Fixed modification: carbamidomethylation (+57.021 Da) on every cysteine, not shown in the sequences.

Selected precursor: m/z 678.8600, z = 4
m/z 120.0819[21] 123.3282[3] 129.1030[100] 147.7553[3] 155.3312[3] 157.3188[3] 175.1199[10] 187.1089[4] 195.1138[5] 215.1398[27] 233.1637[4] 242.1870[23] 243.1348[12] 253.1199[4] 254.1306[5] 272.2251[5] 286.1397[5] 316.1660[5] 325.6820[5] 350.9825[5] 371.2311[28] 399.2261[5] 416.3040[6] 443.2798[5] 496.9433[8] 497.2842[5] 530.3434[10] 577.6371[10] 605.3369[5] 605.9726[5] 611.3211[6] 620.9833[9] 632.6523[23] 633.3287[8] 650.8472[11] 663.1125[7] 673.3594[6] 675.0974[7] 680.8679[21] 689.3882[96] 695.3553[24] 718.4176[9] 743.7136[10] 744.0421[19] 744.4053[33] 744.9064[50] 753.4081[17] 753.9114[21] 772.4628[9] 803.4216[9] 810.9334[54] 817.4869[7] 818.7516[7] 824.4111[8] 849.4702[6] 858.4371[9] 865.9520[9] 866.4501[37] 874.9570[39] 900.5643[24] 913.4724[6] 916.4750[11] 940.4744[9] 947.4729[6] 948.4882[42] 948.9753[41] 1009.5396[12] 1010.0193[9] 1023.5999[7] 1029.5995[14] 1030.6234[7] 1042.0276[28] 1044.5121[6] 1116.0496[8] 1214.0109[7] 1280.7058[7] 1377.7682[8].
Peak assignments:
ion	m/z
y1 +R	175.12
y3 +KI	416.30
y4 +N	530.34
y6 +EL	772.46
y7 +K	900.56
y8 +E	1029.60
y10 +NH	1280.71
y11 +P	1377.77
y11(2+)	689.39
y12(2+) +Q	753.41
y13(2+) +D	810.93
y14(2+) +Q	874.96
y15(2+) +M(ox)	948.49
y15(3+)	632.65
y18(3+) +FSV	743.71
y20(3+) +EL	824.41
b2 +IK	242.19
b3 +E	371.23
b6 +LFS	718.42
b7 +V	817.49
y11-17(2+)	680.87
y12-18(2+)	744.41
y12-17(2+)	744.91
y14-18(2+)	865.95
y14-17(2+)	866.45
y15-64(2+)	916.48
internal SV	187.11
internal EL-28	215.14
internal EL	243.13
immonium F	120.08
y18(3+) isotope	744.04
y12(2+) isotope	753.91
Best candidate: IKELFSVM(ox)QDQPNHEKELNKIR
Assignment confidence: high
Next best: none
PTMs: oxidation on M8
Monoisotopic mass: 2711.4065 Da
Backbone bonds with an ion: 16 of 21
Taxon: Homo sapiens
Order taken from the database: I1-K2, F5-S6, N13-H14, E17-L18, K20-I21

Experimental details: The sample is from Homo sapiens. Proteolytic enzyme: trypsin. Ions fragmented via HCD.